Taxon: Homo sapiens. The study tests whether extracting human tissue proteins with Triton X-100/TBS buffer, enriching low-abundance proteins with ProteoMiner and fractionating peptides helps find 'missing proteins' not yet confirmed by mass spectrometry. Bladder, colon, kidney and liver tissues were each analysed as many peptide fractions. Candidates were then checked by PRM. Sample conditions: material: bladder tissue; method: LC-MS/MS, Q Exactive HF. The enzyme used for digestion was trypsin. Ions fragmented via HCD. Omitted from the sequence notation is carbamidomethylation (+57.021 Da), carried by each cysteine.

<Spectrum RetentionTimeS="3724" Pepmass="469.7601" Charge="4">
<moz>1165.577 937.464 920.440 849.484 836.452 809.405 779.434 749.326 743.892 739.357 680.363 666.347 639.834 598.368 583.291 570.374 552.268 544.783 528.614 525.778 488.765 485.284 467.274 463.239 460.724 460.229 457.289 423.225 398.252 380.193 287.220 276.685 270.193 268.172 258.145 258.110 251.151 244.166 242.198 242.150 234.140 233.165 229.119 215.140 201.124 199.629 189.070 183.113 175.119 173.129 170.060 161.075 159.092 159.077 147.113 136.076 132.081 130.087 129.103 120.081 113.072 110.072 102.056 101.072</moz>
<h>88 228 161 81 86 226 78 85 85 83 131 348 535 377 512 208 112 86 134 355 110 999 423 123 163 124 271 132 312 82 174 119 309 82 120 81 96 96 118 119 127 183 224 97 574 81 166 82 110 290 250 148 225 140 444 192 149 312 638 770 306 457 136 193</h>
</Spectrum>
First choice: RIQSLLDIQEKEFEK 99%
Chemical formula: C83H138N22O27; Theoretical neutral mass: 1875.0102 Da; Precursor error: +0.6 ppm; Matched intensity: 70%; Observed mass: 1875.011 Da; Order not fixed by the main ion series: R1-I2, F13-E14
Identified fragments:
* 147.113 = y1+
* 423.225 = y3+
* 552.268 = y4+
* 680.363 = y5+
* 809.405 = y6+
* 937.464 = y7+
* 525.778 = y8++
* 1165.577 = y9+
* 583.291 = y9++
* 639.834 = y10++
* 270.193 = b2+
* 398.252 = b3+
* 199.629 = b3++
* 485.284 = b4+
* 598.368 = b5+
* 129.103 = y1-H2O+
* 130.087 = y1-NH3+
* 258.145 = y2-H2O+
* 920.440 = y7-NH3+
* 460.229 = y7-H2O++
* 460.724 = y7-NH3++
* 467.274 = b4-H2O+
* 234.140 = b4-H2O++
* 242.198 = a2+
* 457.289 = a4+
* 570.374 = a5+
* 173.129 = internal SL-CO
* 183.113 = internal SL-H2O
* 201.124 = internal SL
* 229.119 = internal LD
* 242.150 = internal IQ
* 258.110 = internal QE
* 101.072 = imm(Q)
* 102.056 = imm(E)
* 120.081 = imm(F)